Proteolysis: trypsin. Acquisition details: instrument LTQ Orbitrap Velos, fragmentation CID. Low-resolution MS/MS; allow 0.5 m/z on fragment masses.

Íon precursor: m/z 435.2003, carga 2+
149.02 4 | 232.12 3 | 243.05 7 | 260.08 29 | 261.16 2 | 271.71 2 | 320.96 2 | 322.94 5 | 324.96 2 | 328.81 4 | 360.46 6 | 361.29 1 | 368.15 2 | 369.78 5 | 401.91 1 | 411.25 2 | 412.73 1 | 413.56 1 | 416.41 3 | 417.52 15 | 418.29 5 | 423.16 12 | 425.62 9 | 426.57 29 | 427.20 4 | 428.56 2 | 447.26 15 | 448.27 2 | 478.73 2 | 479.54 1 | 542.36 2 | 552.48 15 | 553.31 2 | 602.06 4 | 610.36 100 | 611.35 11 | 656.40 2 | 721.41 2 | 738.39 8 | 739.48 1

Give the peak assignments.
y5+ = 610.36; b2+ = 260.08; y4+ = 447.26; b3+ = 423.16; y5+ isotope = 611.35; y6+ = 738.39; b2-NH3+ = 243.05; y6++ = 369.78; y4+ isotope = 448.27; y6+ isotope = 739.48

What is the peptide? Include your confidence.
1. MQYSQGR 0.99

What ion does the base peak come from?
Identity of m/z 610.36: y5+ - the last 5 residues (YSQGR), charge 1+.

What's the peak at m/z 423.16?
The ion observed at m/z 423.16 is b3+. It represents the first 3 residues (MQY), charge 1+.

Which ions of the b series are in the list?
b2 and b3.

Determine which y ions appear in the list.
y4, y5 and y6.